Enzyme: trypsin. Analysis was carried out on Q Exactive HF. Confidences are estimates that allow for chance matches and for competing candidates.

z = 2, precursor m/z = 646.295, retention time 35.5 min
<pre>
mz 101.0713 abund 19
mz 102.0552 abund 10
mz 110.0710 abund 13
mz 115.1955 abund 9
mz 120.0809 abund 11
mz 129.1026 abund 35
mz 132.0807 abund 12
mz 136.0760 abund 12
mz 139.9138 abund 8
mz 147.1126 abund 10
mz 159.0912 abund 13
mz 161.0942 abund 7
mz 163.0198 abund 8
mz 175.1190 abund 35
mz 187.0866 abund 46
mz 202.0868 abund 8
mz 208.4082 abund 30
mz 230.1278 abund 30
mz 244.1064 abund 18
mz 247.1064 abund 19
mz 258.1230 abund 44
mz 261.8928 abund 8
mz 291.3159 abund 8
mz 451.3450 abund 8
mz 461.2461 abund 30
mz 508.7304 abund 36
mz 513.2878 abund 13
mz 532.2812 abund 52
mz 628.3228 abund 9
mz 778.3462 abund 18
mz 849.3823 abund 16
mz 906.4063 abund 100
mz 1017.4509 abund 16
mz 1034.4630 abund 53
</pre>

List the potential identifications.
- AWQGAMDAGAASR - 0.99

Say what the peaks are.
101.07 = immonium Q | 159.09 = immonium W | 175.12 = y1 | 230.13 = a2 | 258.12 = b2 | 461.25 = y5 | 508.73 = y11-H2O²⁺ | 532.28 = y6 | 778.35 = y8 | 849.38 = y9 | 906.41 = y10 | 1034.46 = y11

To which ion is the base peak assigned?
m/z 906.4063 is labelled y10, which refers to the last 10 residues (GAMDAGAASR), charge 1+.

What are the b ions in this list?
b2.